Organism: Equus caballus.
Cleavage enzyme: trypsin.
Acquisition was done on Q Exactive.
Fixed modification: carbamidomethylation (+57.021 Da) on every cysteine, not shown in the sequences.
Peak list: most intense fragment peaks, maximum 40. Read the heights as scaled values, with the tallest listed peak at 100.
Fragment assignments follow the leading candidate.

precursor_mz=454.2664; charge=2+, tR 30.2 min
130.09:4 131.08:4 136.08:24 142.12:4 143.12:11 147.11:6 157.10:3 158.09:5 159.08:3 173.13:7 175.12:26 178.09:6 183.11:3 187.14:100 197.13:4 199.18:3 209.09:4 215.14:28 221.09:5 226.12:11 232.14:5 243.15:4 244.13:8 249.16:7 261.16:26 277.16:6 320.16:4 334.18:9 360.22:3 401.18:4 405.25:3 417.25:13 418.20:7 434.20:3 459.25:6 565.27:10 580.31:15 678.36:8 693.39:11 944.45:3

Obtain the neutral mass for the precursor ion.
From (m/z − 1.00728) × 2 we get 906.518 Da.

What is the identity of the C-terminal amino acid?
K, that is, lysine.

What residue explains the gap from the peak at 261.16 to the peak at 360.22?
It works out to 99.06, which fits valine (V) (residue mass 99.07).

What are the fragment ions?
130.09 y1-NH3 | 136.08 Imm-Y | 147.11 y1 | 157.10 internal-GV | 187.14 a2 | 197.13 b2-H2O | 215.14 b2 | 221.09 internal-YG | 243.15 y2-H2O | 244.13 y2-NH3 | 249.16 internal-IY-CO | 261.16 y2 | 277.16 internal-IY | 320.16 internal-YGV | 334.18 internal-IYG | 360.22 y3 | 417.25 y4 | 434.20 internal-YGVN | 580.31 y5 | 693.39 y6

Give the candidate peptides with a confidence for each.
1. TLIYGVNK [99%]